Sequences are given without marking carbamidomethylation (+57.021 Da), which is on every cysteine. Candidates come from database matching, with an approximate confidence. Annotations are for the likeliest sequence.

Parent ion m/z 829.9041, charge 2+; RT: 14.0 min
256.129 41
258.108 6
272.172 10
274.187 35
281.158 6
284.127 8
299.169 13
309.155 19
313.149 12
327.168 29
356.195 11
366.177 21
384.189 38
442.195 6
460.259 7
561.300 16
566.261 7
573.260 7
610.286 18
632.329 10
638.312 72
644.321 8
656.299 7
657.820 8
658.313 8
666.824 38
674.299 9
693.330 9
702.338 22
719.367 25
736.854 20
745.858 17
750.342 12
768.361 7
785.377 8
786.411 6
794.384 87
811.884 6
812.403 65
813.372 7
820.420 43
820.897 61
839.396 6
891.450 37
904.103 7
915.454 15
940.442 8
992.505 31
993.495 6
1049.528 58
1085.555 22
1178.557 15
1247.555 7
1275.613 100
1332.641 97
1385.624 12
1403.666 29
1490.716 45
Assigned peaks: {"y2 +VR": 274.187, "y5 +SAE": 561.300, "y6 +A": 632.329, "y7 +S": 719.367, "y8 +T": 820.420, "y9 +A": 891.450, "y10 +T": 992.505, "y11 +G": 1049.528, "y12 +E": 1178.557, "y13 +P": 1275.613, "y13²⁺": 638.312, "y14 +G": 1332.641, "y14²⁺": 666.824, "y15 +A": 1403.666, "y15²⁺": 702.338, "y16 +S": 1490.716, "y16²⁺": 745.858, "y17²⁺ +P": 794.384, "b3 +APS": 256.129, "b4 +A": 327.168, "b5 +G": 384.189, "b7 +PE": 610.286, "b9 +GT": 768.361, "b10 +A": 839.396, "b11 +T": 940.442, "b16": 1385.624, "y14-H2O²⁺": 657.820, "y14-NH3²⁺": 658.313, "y15-H2O²⁺": 693.330, "y16-H2O²⁺": 736.854, "y17-H2O²⁺": 785.377, "b4-H2O": 309.155, "b5-H2O": 366.177, "b9-H2O": 750.342, "a5": 356.195, "precursor-H2O²⁺": 820.897, "internal GPE": 284.127, "internal PSAG": 313.149}
Candidate peptides:
* APSAGPEGTATSASAEVR: secure
Elemental formula: C67H111N21O28; Calculated monoisotopic mass: 1657.7907 Da; Matched intensity: 83%; Cleavages seen: 14 of 17; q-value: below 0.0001; Protein: Serine/threonine protein kinase (MXAN_2750, Q1D8Q6); Protein's organism: Myxococcus xanthus; Observed mass: 1657.794 Da; Order taken from the database: S14-E16, V17-R18

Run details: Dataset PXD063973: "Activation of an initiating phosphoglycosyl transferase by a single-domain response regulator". The sample derives from Myxococcus xanthus DK 1622. The sample: strain: DK1622 background; material: cells. Digestion protease: trypsin. Note that the data were acquired on Orbitrap Exploris 480 with HCD fragmentation.